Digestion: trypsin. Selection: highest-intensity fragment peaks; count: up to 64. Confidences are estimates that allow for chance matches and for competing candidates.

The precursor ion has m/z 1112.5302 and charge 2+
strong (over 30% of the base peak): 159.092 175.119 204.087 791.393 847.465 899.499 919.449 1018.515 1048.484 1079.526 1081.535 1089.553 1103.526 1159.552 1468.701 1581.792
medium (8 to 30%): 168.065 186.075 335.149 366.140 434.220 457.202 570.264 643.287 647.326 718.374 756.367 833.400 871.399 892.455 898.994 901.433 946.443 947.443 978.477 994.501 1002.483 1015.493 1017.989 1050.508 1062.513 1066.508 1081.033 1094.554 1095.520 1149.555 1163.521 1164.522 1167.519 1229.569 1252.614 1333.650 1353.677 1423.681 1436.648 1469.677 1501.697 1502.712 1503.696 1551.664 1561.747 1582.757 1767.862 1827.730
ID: AAGQEWLDTYAVGATNGAATEK 90%
Mods: none; Molecular formula: C96H146N26O35; Precursor error: +0.7 ppm; Residues whose order the peaks leave open: A1-E5, G13-A14, T15-K22
Fragment matches:
919.449,y10
1089.553,y12
1018.515,y11
1468.701,y15
1581.792,y16
159.092,immonium W
1103.526,precursor-H2O^2
791.393,y8
1353.677,y14
1767.862,y17
1252.614,y13
643.287,b6
457.202,b5
756.367,b7
901.433,y10-H2O
871.399,b8